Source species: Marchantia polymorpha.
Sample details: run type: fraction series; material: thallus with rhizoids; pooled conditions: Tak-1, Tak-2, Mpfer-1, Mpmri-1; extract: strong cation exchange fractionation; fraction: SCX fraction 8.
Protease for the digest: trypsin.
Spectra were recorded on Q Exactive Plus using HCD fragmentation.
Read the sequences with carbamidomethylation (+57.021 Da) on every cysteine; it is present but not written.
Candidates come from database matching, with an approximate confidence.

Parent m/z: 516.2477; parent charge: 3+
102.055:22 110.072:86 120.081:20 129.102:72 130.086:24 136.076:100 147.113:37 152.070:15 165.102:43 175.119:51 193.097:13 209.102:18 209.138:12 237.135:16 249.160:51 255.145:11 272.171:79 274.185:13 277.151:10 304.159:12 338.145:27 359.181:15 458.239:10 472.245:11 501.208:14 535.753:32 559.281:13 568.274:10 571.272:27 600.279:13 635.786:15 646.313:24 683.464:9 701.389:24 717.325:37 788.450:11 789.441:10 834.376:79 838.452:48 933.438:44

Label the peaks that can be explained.
  102.055 imm E
  110.072 imm H
  136.076 imm Y
  175.119 y_1
  209.102 internal AH
  209.138 internal HV-28
  237.135 internal HV
  249.160 a_2
  255.145 y_2-17
  272.171 y_2
  277.151 b_2
  338.145 internal EAH
  472.245 y_4
  501.208 internal YEAH
  535.753 y_10^2+
  559.281 y_5
  571.272 y_11^2+
  635.786 y_12^2+
  646.313 y_6
  717.325 y_13^2+
  834.376 y_8
  933.438 y_9

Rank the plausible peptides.
IYEAHVGMSSAEPR
Match confidence: 0.99